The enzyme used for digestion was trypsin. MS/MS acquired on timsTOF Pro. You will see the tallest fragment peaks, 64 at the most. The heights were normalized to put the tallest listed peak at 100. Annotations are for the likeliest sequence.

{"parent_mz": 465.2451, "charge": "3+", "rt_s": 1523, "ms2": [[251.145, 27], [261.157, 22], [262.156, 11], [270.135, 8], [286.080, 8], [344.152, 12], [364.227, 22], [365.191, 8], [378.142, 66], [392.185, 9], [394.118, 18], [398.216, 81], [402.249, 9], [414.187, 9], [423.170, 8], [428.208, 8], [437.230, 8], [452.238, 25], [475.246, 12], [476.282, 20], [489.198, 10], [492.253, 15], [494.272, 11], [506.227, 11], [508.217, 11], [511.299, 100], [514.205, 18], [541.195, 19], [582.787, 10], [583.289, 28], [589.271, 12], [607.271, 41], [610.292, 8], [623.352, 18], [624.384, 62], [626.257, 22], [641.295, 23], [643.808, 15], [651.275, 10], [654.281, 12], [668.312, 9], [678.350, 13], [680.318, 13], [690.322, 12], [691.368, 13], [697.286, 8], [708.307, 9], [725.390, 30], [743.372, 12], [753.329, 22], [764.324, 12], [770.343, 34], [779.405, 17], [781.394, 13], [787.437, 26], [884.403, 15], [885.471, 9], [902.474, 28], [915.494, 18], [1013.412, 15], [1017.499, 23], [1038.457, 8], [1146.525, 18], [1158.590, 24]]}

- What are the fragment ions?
  y2+	261.16
y3+	398.22
y4+	511.30
y5+	624.38
y6+	787.44
y7+	902.47
y8+	1017.50
y9++	582.79
b4+	492.25
b5+	607.27
b6+	770.34
y4-NH3+	494.27
b5-H2O+	589.27
internal IHN	365.19
internal DYL	392.19
internal KFDD	506.23
internal FDDY	541.20

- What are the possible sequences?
  TKFDDYLIHNK (very strong)

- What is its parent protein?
  Mechanosensing system component YbdG (SAMN05444388_110139, A0A1M5SU96), residues 66 to 76; it is shared, with other genes numbering 1.

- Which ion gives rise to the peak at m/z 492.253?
  Peak at m/z 492.253, assigned b4+: the first 4 residues (TKFD), charge 1+.